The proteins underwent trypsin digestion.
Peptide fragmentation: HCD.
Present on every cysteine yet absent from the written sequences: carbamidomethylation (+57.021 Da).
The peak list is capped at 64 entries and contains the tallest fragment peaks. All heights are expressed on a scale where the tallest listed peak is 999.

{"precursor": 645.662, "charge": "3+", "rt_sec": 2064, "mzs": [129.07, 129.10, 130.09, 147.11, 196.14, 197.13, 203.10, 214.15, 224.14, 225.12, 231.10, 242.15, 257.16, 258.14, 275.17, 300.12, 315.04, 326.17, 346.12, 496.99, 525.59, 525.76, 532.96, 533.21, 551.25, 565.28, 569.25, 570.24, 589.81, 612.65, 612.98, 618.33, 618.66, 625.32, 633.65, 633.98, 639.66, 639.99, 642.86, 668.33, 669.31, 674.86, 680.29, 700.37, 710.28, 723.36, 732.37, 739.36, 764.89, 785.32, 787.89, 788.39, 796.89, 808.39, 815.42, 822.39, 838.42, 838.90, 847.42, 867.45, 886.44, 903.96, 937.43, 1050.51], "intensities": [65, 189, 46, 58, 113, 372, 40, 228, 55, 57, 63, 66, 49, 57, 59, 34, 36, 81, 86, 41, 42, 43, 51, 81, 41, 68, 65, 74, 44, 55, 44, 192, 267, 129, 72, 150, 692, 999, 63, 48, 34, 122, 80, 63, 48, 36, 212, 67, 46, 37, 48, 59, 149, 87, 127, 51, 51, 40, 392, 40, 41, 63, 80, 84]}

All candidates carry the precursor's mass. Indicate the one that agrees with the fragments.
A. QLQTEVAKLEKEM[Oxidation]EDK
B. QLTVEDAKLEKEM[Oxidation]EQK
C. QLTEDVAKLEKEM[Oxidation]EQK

(C)
In terms of matched b and y ions, the counts are 4 for A, 14 for B and 16 for C.

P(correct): 0.99
What each peak is: 129.10 [y1-H2O], 130.09 [y1-NH3], 147.11 [y1], 203.10 [int TE-CO], 214.15 [a2], 224.14 [b2-H2O], 225.12 [b2-NH3], 231.10 [int TE], 242.15 [b2], 257.16 [y2-H2O], 258.14 [y2-NH3], 275.17 [y2], 326.17 [b3-NH3], 346.12 [int TED], 525.76 [y8 2+], 551.25 [y4], 565.28 [y14 3+], 569.25 [b5-H2O], 570.24 [b5-NH3], 589.81 [y9 2+], 625.32 [y10 2+], 639.66 [precursor-H2O 3+], 639.99 [precursor-NH3 3+], 642.86 [y11-CH4SO 2+], 668.33 [b6-H2O], 669.31 [b6-NH3], 674.86 [y11 2+], 680.29 [y5], 700.37 [y12-CH4SO 2+], 723.36 [y12-H2O 2+], 732.37 [y12 2+], 739.36 [b7-H2O], 787.89 [y13-H2O 2+], 788.39 [y13-NH3 2+], 796.89 [y13 2+], 808.39 [y6], 815.42 [y14-CH4SO 2+], 822.39 [b14-NH3 2+], 838.42 [y14-H2O 2+], 838.90 [y14-NH3 2+], 847.42 [y14 2+], 867.45 [b8-H2O], 903.96 [y15 2+], 937.43 [y7], 1050.51 [y8]